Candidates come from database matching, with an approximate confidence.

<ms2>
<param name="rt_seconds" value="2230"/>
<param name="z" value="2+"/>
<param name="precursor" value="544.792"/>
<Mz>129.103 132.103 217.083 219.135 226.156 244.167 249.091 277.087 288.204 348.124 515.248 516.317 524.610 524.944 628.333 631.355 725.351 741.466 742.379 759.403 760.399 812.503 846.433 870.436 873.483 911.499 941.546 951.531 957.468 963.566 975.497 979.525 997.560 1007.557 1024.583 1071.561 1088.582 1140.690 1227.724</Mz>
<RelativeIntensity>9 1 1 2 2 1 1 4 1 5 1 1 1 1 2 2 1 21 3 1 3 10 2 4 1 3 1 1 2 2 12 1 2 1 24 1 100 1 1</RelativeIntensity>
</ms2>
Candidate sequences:
#1 M[+15.9949]EAPKIDRI: near certain
Elemental formula: C46H81N13O15S
Theoretical neutral mass: 1087.5696 Da
Explained intensity: 62%
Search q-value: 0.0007
Protein match: Histone-lysine N-methyltransferase EHMT2 (EHMT2, Q96KQ7)
Position in protein: 430-438
Organism: Homo sapiens
Neutral mass: 1087.569 Da
Residues the ladder does not order: P4-K5, I6-D7
Annotation:
1088.58	parent
741.47	y6
812.50	y7
348.12	b3
277.09	b2
516.32	y4
941.55	y8
249.09	a2
288.20	y2
132.10	y1

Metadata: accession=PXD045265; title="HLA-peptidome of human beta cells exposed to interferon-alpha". Sample organism: Homo sapiens. Sample conditions: strain: ECN90 beta-cell line; material: pancreatic beta cells; treatment: interferon-alpha; fraction: even HPLC fractions pool. Proteolytic digestion was not part of the sample preparation. Source instrument: Q Exactive HF.